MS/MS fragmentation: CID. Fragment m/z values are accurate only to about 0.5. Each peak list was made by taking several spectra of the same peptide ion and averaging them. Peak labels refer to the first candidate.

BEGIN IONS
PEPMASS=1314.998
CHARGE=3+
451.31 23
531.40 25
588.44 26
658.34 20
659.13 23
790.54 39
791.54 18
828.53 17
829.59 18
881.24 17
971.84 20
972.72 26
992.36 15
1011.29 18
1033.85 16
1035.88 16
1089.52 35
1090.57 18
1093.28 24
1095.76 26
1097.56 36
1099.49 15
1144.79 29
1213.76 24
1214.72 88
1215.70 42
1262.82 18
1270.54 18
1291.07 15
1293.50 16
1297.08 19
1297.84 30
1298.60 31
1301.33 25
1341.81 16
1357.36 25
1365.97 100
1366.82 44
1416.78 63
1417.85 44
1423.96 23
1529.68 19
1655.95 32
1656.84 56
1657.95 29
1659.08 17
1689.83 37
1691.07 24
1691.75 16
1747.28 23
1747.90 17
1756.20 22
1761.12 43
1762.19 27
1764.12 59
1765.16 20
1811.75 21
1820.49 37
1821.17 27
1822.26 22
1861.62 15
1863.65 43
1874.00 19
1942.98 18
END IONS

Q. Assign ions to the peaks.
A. 451.31 [y(1)]; 588.44 [y(2)]; 790.54 [y(4)]; 1089.52 [y(7)]; 658.34 [y(9) 2+]; 1416.78 [y(10)]; 1529.68 [y(11)]; 1689.83 [y(12)]; 1761.12 [y(13)]; 881.24 [y(13) 2+]; 1874.00 [y(14)]; 1144.79 [y(19) 2+]; 1365.97 [y(24) 2+]; 531.40 [b(2)]; 1099.49 [b(6)]; 1213.76 [b(7)]; 1270.54 [b(8)]; 1341.81 [b(9)]; 1655.95 [b(12)]; 828.53 [b(12) 2+]; 971.84 [b(15) 2+]; 1035.88 [b(17) 2+]; 1747.28 [b(30) 2+]; 1297.84 [y(9)-H2O]; 791.54 [y(4) 13C]; 1090.57 [y(7) 13C]; 1417.85 [y(10) 13C]; 1762.19 [y(13) 13C]

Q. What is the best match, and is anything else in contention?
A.
#1 [+304.2054]-IIC[+57.0215]TC[+57.0215]FNGASNISQAGALAC[+57.0215]LTPEGLEAMHK[+304.2054] (very strong)

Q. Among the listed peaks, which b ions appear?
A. b2, b6, b7, b8, b9, b12, b15, b17 and b30.